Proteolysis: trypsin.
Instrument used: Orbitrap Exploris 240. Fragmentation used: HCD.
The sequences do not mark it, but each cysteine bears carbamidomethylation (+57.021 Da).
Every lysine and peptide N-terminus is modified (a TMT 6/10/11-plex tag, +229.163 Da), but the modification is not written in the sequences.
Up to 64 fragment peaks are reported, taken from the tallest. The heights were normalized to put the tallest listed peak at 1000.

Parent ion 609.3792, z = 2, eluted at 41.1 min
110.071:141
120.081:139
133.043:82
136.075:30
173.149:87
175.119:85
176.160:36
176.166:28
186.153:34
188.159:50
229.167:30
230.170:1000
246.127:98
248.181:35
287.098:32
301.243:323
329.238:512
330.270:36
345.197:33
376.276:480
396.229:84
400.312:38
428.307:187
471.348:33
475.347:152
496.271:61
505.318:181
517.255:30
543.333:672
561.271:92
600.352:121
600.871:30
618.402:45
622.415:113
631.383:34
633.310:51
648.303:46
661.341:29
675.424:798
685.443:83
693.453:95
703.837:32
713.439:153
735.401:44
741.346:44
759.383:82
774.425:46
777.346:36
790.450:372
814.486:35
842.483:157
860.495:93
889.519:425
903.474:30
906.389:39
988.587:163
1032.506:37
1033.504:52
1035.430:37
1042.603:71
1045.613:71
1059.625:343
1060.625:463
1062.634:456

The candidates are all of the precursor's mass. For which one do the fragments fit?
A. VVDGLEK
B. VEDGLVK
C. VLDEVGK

A; VVDGLEK.

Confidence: 99%
Ion assignments: 376.276 y1 | 505.318 y2 | 618.402 y3 | 675.424 y4 | 790.450 y5 | 889.519 y6 | 329.238 b1 | 428.307 b2 | 543.333 b3 | 600.352 b4 | 713.439 b5 | 842.483 b6 | 301.243 a1 | 400.312 a2 | 685.443 a5 | 814.486 a6 | 600.871 prec-NH3²⁺ | 230.170 intact tag
Another precursor seems to contribute: DTDSEEEIREAFR, charge 3, m/z 609.30; its peaks: 175.119 y1 | 561.271 b3 | 648.303 b4 | 777.346 b5 | 906.389 b6 | 1035.430 b7